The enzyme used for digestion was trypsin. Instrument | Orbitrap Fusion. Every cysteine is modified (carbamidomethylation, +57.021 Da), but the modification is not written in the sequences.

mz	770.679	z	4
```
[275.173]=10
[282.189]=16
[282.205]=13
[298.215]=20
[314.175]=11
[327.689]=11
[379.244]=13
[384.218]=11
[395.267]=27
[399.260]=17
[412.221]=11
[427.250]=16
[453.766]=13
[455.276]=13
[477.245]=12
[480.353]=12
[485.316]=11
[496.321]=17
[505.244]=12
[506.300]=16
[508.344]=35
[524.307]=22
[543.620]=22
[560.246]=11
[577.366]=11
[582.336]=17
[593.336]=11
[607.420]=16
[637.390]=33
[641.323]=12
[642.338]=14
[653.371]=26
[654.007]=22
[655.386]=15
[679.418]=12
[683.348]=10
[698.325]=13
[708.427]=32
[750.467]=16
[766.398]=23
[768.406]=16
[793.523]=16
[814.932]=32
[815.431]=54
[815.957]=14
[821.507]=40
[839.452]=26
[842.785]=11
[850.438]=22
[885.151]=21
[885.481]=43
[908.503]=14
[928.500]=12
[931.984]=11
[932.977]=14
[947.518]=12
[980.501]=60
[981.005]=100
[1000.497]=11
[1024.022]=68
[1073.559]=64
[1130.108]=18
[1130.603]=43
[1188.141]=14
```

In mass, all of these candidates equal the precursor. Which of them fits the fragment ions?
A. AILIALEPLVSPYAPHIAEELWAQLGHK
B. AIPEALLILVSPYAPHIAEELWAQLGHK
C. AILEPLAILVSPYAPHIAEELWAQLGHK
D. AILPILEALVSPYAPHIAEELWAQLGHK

It's C: AILEPLAILVSPYAPHIAEELWAQLGHK. How many b and y ions does each candidate match? 16 for A, 16 for B, 21 for C and 19 for D.

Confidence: secure
Peak labels: 981.01 y_17++ isotope; 1024.02 y_18++; 1073.56 y_19++; 980.50 y_17++; 815.43 y_14++ isotope; 885.48 y_24+++ isotope; 1130.60 y_20++ isotope; 821.51 b_8; 637.39 b_6; 708.43 b_7; 814.93 y_14++; 395.27 internal PLAI; 653.37 y_6; 839.45 y_7; 766.40 y_13++; 850.44 y_15++; 524.31 b_5; 543.62 y_14+++; 654.01 y_17+++; 885.15 y_24+++; 298.22 b_3; 1130.11 y_20++; 582.34 y_5; 399.26 a_4; 506.30 b_5-H2O; 427.25 b_4; 607.42 internal PLAILV; 641.32 y_11++; 931.98 y_16++